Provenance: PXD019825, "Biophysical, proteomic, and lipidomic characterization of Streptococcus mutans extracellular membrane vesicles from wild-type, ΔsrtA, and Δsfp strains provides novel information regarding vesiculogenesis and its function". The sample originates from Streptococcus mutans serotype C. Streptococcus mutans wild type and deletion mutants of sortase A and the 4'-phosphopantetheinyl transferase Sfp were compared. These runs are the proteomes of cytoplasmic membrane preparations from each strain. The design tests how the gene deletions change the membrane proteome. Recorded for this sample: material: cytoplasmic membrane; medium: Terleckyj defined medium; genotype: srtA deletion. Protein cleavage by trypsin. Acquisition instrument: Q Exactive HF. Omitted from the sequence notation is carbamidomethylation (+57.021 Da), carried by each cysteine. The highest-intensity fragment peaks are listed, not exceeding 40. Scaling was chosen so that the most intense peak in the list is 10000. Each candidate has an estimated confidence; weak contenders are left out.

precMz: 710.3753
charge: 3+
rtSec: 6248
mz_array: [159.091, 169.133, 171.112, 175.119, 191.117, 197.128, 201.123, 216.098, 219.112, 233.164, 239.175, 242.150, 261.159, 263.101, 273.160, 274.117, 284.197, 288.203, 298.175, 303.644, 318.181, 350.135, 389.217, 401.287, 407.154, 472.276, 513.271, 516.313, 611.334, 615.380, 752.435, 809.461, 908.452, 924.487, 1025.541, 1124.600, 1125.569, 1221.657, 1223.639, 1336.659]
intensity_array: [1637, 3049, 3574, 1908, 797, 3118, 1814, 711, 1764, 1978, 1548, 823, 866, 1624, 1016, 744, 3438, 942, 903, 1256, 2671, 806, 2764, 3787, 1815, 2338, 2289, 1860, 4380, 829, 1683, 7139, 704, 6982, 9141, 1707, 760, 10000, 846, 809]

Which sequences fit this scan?
1) IGLFAGSFDPVTN(deam)GHVDIIR (high)

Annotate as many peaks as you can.
169.13 int(PV-CO), 171.11 b2, 175.12 y1, 191.12 int(FA-CO), 197.13 int(PV), 201.12 int(VT), 216.10 int(AGS), 219.11 int(FA), 233.16 int(LF-CO), 261.16 int(LF), 263.10 int(FD), 284.20 b3, 288.20 y2, 298.18 int(PVT), 318.18 int(GLF), 350.14 int(SFD), 389.22 int(GLFA), 401.29 y3, 407.15 int(GSFD), 513.27 y9^2+, 516.31 y4, 611.33 y11^2+, 615.38 y5, 752.44 y6, 809.46 y7, 908.45 b9, 924.49 y8, 1025.54 y9, 1124.60 y10, 1221.66 y11

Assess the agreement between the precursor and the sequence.
The theoretical value, m/z 710.3724, yields a relative error of +4.1 ppm.

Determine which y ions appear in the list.
y1, y2, y3, y4, y5, y6, y7, y8, y9, y10 and y11.